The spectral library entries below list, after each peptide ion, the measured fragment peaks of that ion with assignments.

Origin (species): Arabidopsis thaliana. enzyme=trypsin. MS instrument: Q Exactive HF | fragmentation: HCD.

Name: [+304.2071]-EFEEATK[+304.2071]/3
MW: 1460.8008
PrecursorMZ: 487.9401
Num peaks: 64
102.055 37 E immonium
110.072 12
120.081 25 F immonium
136.076 57
143.118 6
158.092 7
175.119 23
185.092 36
187.108 5
201.123 4
213.087 39
219.786 4
223.209 6
230.170 18
232.177 4
237.123 7
241.082 5
241.154 7
264.153 5
269.149 5
274.690 48
294.692 4
305.214 23 whole tag
312.154 5
323.044 8
323.224 12
326.171 7
333.209 20
349.183 11
351.681 4
362.237 6
388.286 13
391.757 5
406.262 29 a1
420.241 6
434.256 44 b1
450.316 5
451.319 100 y1
461.303 5
462.267 19
478.331 6
505.330 18
508.340 6
522.356 4
548.372 79
550.390 8
552.368 23 y2
553.328 6 a2
562.351 7
563.312 5 b2-H2O
564.403 4
577.293 12
581.325 28 b2
588.370 11
605.394 5 y3-H2O
606.379 11 y3-NH3
623.403 7 y3
663.401 7
682.371 7 a3
692.319 15
710.367 28 b3
811.416 5 a4
839.409 14 b4
855.384 6
Est. probability: 99%